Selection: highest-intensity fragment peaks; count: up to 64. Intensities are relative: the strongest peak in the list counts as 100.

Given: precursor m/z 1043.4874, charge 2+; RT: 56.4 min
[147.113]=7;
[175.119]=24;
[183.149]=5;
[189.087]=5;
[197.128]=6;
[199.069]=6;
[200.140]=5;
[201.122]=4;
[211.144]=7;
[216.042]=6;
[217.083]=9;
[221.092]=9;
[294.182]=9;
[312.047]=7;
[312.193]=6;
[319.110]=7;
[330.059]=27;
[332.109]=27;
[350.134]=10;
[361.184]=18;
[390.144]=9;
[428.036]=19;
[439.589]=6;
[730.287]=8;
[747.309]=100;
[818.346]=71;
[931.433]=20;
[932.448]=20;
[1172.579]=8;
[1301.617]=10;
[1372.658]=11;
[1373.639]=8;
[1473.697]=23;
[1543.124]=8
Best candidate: SEDAPITAEQLLAPC(cam)EGER
Assignment confidence: secure
Lower-ranked matches: none in contention
Mods: carbamidomethylation on C15
Formula: C86H140N24O34S
Error: -3.9 ppm
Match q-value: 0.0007
Neutral mass: 2084.960 Da
Annotated peaks: 175.119 y1, 183.149 internal-PI-CO, 189.087 a2, 199.069 b2-H2O, 211.144 internal-PI, 217.083 b2, 294.182 internal-PIT-H2O, 312.193 internal-PIT, 332.109 b3, 361.184 y3, 730.287 y6-NH3, 747.309 y6, 818.346 y7, 931.433 y8, 1172.579 y10, 1301.617 y11, 1372.658 y12, 1473.697 y13

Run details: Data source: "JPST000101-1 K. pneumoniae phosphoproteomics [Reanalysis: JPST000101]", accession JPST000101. Organism(s): Klebsiella pneumoniae. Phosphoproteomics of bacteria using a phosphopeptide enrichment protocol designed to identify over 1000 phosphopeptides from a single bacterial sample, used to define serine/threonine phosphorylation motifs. The sample: extract: phosphopeptide enrichment. Proteins were subjected to digestion with trypsin. The instrument used was TripleTOF 5600.